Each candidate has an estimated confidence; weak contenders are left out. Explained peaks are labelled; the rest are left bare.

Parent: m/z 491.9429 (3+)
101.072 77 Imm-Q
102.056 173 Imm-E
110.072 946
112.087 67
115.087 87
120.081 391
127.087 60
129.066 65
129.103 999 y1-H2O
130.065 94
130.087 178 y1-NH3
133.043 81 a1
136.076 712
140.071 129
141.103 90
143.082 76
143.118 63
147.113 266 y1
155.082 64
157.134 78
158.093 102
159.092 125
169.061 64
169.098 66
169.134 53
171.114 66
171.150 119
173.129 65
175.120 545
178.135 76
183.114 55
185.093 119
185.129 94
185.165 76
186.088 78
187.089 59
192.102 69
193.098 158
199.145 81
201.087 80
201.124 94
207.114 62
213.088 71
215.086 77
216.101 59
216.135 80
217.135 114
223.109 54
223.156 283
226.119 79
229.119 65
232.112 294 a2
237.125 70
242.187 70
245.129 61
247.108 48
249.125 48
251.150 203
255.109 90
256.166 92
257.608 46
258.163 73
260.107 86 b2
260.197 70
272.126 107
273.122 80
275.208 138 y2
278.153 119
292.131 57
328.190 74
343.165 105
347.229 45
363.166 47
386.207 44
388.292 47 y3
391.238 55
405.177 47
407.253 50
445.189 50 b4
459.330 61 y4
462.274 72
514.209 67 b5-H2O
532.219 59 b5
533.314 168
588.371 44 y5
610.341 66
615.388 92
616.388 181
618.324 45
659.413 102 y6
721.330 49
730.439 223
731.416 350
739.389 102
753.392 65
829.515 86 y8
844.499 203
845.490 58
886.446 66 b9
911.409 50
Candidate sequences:
1) C[+57.0215]VGQSIVAAEALKK: 0.90
Modified residues: carbamidomethylation on C1
Elemental formula: C63H112N18O20S
Mass error: +3.2 ppm
Matched intensity: 23%
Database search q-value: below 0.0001
Precursor neutral mass: 1472.807 Da

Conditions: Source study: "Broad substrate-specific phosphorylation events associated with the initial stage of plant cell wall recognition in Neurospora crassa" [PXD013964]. The material is from Neurospora crassa. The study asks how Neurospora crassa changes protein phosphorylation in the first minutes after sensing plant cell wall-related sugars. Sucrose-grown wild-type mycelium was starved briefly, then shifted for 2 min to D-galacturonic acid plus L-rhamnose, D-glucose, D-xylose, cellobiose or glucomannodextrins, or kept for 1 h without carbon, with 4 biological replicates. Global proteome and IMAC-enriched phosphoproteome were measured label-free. Experimental condition: strain: FGSC 2489; genotype: wild type; medium: Vogel's salts, pre-grown on 2% sucrose; treatment: D-xylose; dose: 2 mM; time: 2 minute. Proteins were subjected to digestion with trypsin. Analysis was carried out on Q Exactive.